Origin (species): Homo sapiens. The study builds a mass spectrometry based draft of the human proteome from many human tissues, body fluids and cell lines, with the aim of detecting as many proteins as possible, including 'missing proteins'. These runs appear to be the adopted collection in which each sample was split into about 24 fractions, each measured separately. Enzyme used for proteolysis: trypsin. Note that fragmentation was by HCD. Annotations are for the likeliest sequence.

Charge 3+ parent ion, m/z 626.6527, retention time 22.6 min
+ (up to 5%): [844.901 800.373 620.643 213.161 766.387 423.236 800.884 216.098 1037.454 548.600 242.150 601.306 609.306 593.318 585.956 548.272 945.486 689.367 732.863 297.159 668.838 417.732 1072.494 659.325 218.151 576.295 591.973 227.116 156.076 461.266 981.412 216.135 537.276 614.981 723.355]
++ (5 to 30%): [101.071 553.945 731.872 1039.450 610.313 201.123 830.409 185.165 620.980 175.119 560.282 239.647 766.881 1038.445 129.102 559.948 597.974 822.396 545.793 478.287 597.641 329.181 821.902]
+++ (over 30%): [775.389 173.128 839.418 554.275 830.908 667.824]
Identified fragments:
y1 +R 175.119
y3 +FR 478.287
y3++ 239.647
y4 +D 593.318
y4++ 297.159
y6++ +QL 417.732
y8++ +QQ 545.793
y9++ +E 610.313
y10++ +D 667.824
y11++ +K 731.872
y12++ +S 775.389
y13++ +Q 839.418
y13+++ 559.948
y14+++ +L 597.641
b2 +SL 201.123
b3 +Q 329.181
y3-NH3 461.266
y5-NH3 689.367
y7-NH3 945.486
y8-NH3++ 537.276
y9-H2O++ 601.306
y11-NH3++ 723.355
y12-H2O++ 766.387
y12-NH3++ 766.881
y13-H2O++ 830.409
y13-NH3++ 830.908
a2 173.128
p-H2O+++ 620.643
p-NH3+++ 620.980
int. QS 216.098
int. SK 216.135
int. LQ 242.150
imm Q 101.071
y13+++ 13C 560.282
y14+++ 13C 597.974
Sequence: SLQSKDEQQQLDFRR [0.99]
Calculated mass: 1876.9391 Da
Share of listed intensity explained: 73%
Backbone bonds with an ion: 11 of 14
Protein: Inactive tyrosine-protein kinase 7 (PTK7, Q13308)
Residues: 831-845
Taxon: Homo sapiens
Precursor neutral mass: 1876.936 Da
Order not fixed by the main ion series: Q10-L11, F13-R14